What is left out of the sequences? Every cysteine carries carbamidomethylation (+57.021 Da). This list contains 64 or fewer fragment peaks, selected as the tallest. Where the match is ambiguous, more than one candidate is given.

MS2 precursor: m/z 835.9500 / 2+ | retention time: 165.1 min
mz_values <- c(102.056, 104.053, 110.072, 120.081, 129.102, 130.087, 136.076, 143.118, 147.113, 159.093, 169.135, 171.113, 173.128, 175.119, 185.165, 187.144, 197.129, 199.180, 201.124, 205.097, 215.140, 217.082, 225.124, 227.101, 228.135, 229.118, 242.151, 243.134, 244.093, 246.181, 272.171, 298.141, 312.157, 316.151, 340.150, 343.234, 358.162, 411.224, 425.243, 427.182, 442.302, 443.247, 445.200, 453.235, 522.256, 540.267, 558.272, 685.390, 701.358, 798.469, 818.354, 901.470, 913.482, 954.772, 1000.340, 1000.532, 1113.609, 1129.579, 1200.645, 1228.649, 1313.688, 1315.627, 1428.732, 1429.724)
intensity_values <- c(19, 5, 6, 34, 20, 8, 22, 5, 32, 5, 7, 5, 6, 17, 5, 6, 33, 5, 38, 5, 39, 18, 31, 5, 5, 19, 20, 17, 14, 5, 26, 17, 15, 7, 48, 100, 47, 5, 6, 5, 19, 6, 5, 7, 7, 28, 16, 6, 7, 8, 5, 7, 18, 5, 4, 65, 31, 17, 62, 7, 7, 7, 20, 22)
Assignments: 147.113 y1; 246.181 y2; 343.234 y3; 442.302 y4; 685.390 y6; 798.469 y7; 1000.532 y9; 1113.609 y10; 1200.645 y11; 243.134 b2; 358.162 b3; 558.272 b5; 129.102 y1-H2O; 130.087 y1-NH3; 225.124 b2-H2O; 340.150 b3-H2O; 453.235 b4-H2O; 540.267 b5-H2O; 102.056 a1; 215.140 a2; 169.135 int. VP-CO; 173.128 int. LS-CO; 197.129 int. VP; 201.124 int. LS; 228.135 int. LN; 229.118 int. LD; 244.093 int. NE; 298.141 int. DLS-H2O; 316.151 int. DLS
Call: ELDLSLSDLNEVPVK (0.99)
PTMs: none | Formula: C73H123N17O27 | Calculated monoisotopic mass: 1669.8774 Da | Bonds covered: 11 of 14 | Species: Homo sapiens | Precursor neutral mass: 1669.885 Da

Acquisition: Biological source: Homo sapiens. The sample: strain: MCF7; material: cell line. Fragment ions were generated by HCD.